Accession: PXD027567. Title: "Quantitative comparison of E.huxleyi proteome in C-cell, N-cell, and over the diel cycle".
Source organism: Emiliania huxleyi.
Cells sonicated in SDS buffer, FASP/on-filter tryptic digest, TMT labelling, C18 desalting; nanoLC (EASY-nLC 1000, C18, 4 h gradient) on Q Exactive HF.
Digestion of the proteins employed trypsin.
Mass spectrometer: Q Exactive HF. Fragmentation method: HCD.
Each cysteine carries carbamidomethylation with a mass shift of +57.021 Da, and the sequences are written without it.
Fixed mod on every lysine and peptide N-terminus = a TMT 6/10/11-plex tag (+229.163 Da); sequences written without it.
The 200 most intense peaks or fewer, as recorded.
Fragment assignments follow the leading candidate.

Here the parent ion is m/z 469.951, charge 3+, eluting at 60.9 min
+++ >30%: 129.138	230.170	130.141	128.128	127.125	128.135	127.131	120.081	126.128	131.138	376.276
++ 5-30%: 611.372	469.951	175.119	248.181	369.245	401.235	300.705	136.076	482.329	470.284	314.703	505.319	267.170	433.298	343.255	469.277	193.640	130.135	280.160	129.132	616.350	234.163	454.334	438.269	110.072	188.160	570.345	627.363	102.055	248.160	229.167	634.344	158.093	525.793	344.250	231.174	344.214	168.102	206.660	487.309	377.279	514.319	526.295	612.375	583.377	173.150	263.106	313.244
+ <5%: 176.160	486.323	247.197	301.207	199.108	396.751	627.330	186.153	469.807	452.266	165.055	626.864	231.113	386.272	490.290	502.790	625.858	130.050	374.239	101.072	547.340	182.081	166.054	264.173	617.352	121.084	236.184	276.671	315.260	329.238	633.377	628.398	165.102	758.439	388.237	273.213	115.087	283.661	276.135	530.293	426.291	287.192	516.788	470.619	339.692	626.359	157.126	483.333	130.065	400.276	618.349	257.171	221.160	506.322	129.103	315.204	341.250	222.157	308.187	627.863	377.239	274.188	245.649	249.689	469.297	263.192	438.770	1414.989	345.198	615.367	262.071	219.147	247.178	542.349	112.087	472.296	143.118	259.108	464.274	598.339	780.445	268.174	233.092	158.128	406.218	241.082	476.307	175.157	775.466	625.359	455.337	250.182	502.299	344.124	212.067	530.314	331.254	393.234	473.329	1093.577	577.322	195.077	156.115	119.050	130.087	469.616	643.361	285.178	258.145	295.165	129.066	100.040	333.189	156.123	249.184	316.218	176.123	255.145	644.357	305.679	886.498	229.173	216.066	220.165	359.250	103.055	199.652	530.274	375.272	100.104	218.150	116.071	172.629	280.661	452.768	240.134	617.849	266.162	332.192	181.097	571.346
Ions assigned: 376.276 (y1 +K), 505.319 (y2 +E), 633.377 (y3 +Q), 780.445 (y4 +F), 386.272 (b1 +R), 193.640 (b1^2+), 250.182 (b2^2+ +L), 628.398 (b3 +E), 314.703 (b3^2+), 775.466 (b4 +F), 388.237 (b4^2+), 452.266 (b5^2+ +Q), 516.788 (b6^2+ +E), 359.250 (y1-NH3), 487.309 (y2-H2O), 615.367 (y3-H2O), 616.350 (y3-NH3), 308.187 (y3-H2O^2+), 502.790 (y6-H2O^2+), 482.329 (b2-NH3), 611.372 (b3-NH3), 758.439 (b4-NH3), 886.498 (b5-NH3), 464.274 (precursor-NH3^3+), 469.951 (precursor^3+), 101.072 (imm. Q), 102.055 (imm. E), 112.087 (imm. R-NH3), 120.081 (imm. F), 230.170 (tag ion), 126.128 (reporter ion), 127.125 (reporter ion), 127.131 (reporter ion), 128.128 (reporter ion), 128.135 (reporter ion), 129.132 (reporter ion), 129.138 (reporter ion), 130.135 (reporter ion), 130.141 (reporter ion), 131.138 (reporter ion), 121.084 (imm. F isotope), 231.174 (tag ion isotope), 315.204 (b3^2+ isotope), 377.279 (y1 isotope), 452.768 (b5^2+ isotope), 470.284 (precursor^3+ isotope), 470.619 (precursor^3+ 2nd isotope), 483.333 (b2-NH3 isotope), 506.322 (y2 isotope), 612.375 (b3-NH3 isotope), 617.352 (y3-NH3 isotope)
Peptide call: RLEFQEK (0.99)
PTMs: only the fixed ones
Molecular formula: C58[13C]8H108N14[15N]2O17
Explained intensity: 61%
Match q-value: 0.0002
Residues the ladder does not order: none